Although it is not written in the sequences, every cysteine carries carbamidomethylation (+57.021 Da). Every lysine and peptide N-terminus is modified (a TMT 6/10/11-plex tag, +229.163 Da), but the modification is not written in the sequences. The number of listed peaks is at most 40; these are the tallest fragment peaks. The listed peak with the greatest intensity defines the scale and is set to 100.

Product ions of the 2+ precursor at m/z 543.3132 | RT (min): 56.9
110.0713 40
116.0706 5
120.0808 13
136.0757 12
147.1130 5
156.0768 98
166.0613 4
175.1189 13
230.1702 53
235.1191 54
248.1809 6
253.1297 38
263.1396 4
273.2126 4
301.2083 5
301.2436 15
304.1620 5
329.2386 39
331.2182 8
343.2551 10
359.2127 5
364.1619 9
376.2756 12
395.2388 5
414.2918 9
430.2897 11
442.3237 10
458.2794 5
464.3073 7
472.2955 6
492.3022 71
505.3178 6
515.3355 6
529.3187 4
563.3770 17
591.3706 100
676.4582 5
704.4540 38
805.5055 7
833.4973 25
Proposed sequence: VYVIEPH (near certain)
Chemical formula: C49[13C]4H81N10[15N]O13
Mass error: -0.1 ppm
Cleavages seen: 6 of 6
From protein: Nuclear pore membrane glycoprotein 210 (NUP210, Q8TEM1)
Precursor neutral mass: 1084.612 Da
Order not fixed by the main ion series: none
Annotated peaks:
110.0713 40 Imm-H
116.0706 5 none
120.0808 13 none
136.0757 12 Imm-Y
147.1130 5 none
156.0768 98 y1
166.0613 4 none
175.1189 13 none
230.1702 53 intact tag
235.1191 54 y2-H2O
248.1809 6 none
253.1297 38 y2
263.1396 4 int YV
273.2126 4 none
301.2083 5 none
301.2436 15 a1
304.1620 5 none
329.2386 39 b1
331.2182 8 none
343.2551 10 none
359.2127 5 none
364.1619 9 y3-H2O
376.2756 12 none
395.2388 5 none
414.2918 9 none
430.2897 11 none
442.3237 10 none
458.2794 5 none
464.3073 7 a2
472.2955 6 none
492.3022 71 b2
505.3178 6 none
515.3355 6 none
529.3187 4 none
563.3770 17 a3
591.3706 100 b3
676.4582 5 a4
704.4540 38 b4
805.5055 7 a5
833.4973 25 b5

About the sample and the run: The sample was sourced from Homo sapiens. Sample details: strain: HEK293; material: cell lysate; treatment: anti-myc co-immunoprecipitation (PMP22 bait); extract: anti-myc immunoprecipitate; method: TMT 6-plex, MudPIT LC-MS/MS. Digestion of the proteins employed trypsin. How were the ions fragmented? By HCD.